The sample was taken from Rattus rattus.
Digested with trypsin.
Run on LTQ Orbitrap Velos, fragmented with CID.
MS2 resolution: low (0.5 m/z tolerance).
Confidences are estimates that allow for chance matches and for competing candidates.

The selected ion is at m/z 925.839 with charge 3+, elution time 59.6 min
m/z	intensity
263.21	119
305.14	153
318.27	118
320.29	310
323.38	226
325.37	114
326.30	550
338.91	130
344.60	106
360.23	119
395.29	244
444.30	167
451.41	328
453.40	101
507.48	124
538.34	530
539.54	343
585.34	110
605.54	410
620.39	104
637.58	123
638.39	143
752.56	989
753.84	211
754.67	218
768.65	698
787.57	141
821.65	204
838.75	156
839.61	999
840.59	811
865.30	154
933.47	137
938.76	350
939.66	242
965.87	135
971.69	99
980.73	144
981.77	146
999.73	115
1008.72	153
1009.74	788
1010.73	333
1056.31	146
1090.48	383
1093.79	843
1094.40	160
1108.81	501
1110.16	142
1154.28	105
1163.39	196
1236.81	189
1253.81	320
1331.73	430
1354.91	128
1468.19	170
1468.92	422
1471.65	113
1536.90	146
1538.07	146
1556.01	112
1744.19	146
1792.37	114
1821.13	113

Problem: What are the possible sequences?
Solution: [+304.2054]-GGSVYPDIC[+57.0215]TISLVAVSDVSK[+304.2054]
Assignment confidence: 0.99

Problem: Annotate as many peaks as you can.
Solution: 451.41: y1; 538.34: y2; 605.54: b4; 637.58: y3; 752.56: y4; 768.65: b5; 821.65: y5-18; 839.61: y5; 938.76: y6; 939.66: y6 iso1; 980.73: b7; 1009.74: y7; 1010.73: y7 iso1; 1093.79: b8; 1108.81: y8; 1154.28: b20-18^2; 1163.39: b20^2; 1253.81: b9; 1354.91: b10; 1536.90: b12-18; 1538.07: b12-18 iso1